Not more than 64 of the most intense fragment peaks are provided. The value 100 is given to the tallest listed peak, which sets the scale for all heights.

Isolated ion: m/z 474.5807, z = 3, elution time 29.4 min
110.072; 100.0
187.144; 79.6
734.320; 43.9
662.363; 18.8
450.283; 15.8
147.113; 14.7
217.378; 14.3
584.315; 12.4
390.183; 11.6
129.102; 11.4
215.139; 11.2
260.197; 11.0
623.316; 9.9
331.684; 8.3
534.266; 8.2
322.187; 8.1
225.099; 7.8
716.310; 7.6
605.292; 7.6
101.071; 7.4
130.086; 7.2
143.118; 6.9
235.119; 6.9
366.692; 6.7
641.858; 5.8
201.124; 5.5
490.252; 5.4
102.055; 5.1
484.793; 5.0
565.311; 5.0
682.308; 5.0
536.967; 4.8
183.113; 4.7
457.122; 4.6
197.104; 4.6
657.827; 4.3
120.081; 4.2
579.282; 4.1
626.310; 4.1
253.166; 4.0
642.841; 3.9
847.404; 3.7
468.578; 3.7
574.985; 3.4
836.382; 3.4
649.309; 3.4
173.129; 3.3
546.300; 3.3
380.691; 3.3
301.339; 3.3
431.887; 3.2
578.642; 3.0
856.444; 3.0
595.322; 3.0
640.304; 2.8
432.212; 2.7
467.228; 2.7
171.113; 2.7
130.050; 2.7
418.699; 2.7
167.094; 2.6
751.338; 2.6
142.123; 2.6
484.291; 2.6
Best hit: HSLEVGHPDFRK 99%
Modified residues: none
Formula: C63H96N20O18
Precursor mass error: -0.6 ppm
Cleavages seen: 9 of 11
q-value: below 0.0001
From protein: Microtubule-associated serine/threonine-protein kinase 1 (Mast1, Q9R1L5)
Residues: 1287-1298
Measured neutral mass: 1420.720 Da
Order taken from the database: L3-E4, F10-R11
Ions assigned: 147.113: y1, 450.283: y3, 565.311: y4, 662.363: y5, 331.684: y5++, 856.444: y7, 642.841: y11++, 225.099: b2, 467.228: b4, 623.316: b6, 380.691: b7++, 129.102: y1-H2O, 130.086: y1-NH3, 534.266: y9-NH3++, 197.104: a2, 595.322: a6, 468.578: prec-H2O+++, 102.055: imm E, 110.072: imm H, 120.081: imm F

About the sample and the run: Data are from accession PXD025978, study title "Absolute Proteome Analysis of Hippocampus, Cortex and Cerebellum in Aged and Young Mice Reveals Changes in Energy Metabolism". Sample source (organism): Mus musculus. The digestion used trypsin. Fragment spectra were generated by HCD and measured on Q Exactive HF.